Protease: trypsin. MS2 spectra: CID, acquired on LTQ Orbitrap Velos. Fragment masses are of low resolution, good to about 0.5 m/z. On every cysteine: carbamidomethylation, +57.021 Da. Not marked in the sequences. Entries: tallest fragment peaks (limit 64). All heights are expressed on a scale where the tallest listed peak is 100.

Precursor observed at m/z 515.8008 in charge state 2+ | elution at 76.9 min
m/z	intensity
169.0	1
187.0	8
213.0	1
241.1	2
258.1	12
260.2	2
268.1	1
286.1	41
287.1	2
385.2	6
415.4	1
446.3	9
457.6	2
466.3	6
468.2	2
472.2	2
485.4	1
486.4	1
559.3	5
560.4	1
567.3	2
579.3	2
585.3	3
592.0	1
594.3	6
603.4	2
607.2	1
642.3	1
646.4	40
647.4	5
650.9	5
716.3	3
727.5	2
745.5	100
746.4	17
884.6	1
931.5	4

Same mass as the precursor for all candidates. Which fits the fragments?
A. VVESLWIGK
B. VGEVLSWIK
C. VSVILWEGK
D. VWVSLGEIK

Final answer: D, VWVSLGEIK. Matched fragment ions of the b and y series: 4 for A, 10 for B, 7 for C and 13 for D.

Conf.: 0.99
Annotation:
y7: 745.5
b2: 286.1
y6: 646.4
y7 M+1: 746.4
a2: 258.1
y4: 446.3
b3: 385.2
y8(2+): 466.3
y5: 559.3
y6 M+1: 647.4
y8: 931.5
b5: 585.3
b4: 472.2
b5-H2O: 567.3
y2: 260.2
y5 M+1: 560.4